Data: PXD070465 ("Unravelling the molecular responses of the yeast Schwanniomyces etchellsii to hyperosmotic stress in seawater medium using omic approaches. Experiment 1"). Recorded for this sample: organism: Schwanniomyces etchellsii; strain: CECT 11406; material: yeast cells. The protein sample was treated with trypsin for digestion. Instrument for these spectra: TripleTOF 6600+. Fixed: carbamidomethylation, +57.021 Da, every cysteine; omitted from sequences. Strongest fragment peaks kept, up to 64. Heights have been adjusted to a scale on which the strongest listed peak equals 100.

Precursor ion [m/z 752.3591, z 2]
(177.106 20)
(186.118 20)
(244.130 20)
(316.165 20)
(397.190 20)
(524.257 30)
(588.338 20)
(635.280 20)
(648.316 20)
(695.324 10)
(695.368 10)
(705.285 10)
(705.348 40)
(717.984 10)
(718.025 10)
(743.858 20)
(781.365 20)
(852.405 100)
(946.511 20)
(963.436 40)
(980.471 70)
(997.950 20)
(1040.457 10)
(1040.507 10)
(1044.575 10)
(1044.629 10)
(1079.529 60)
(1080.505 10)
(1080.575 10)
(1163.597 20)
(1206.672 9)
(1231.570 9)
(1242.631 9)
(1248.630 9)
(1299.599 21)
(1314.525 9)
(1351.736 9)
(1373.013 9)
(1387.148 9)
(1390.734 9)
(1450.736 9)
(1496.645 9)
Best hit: GFGYVQFGSVDEAK
Confidence in the match: 0.90
PTMs: none; Calculated mass: 1502.7042 Da; Error: -0.3 ppm; Backbone bonds with an ion: 6 of 13; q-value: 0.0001; Precursor neutral mass: 1502.704 Da; Order not fixed by the main ion series: G1-F2, G3-Y4, S9-K14
Explained peaks:
244.130,internal GSV
524.257,b5
635.280,b6-NH3
648.316,y6
705.348,y7
743.858,parent-NH3^2
781.365,b7-H2O
852.405,y8
963.436,y9-NH3
980.471,y9
1079.529,y10
1299.599,y12